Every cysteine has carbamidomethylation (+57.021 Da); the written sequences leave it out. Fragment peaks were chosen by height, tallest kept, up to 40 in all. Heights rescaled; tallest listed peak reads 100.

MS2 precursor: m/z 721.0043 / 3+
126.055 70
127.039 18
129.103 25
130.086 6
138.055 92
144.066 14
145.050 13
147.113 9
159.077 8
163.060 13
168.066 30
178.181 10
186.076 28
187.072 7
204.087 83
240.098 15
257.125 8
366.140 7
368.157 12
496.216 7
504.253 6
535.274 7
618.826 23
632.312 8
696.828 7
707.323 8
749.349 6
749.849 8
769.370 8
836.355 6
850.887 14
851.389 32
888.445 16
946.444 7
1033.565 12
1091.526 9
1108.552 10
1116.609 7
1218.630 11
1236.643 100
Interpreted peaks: 504.253 = y4, 632.312 = y5, 769.370 = y6, 240.098 = b2, 368.157 = b3, 496.216 = b4, 696.828 = y11-NH3^2
Plausible peptides:
1. (-17.03)-QQQQQQQQQQQHQQSNR | 0.90
Modified residues: cyclisation to pyroglutamate on the N-terminus
Formula: C84H133N35O33
Calculated monoisotopic mass: 2159.9805 Da
Precursor error: +4.9 ppm
Bond coverage: 6 of 16
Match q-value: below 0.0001
Protein match: GRB10-interacting GYF protein 2 (Gigyf2, Q6Y7W8)
Position in protein: 1018-1034
Taxon: Mus musculus
Precursor neutral mass: 2159.991 Da
Order not fixed by the main ion series: Q1-Q2, Q14-R17

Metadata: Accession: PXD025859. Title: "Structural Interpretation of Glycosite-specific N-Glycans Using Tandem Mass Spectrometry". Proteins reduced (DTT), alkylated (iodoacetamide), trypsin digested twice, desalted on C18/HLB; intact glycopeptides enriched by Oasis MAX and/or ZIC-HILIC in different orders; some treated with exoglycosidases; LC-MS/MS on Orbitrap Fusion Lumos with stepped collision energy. Conditions of this sample: organism: Mus musculus; material: brain; treatment: untreated; extract: MAX glycopeptide enrichment. Proteins were proteolysed with trypsin. Instrument: Orbitrap Fusion Lumos (fragmentation by HCD).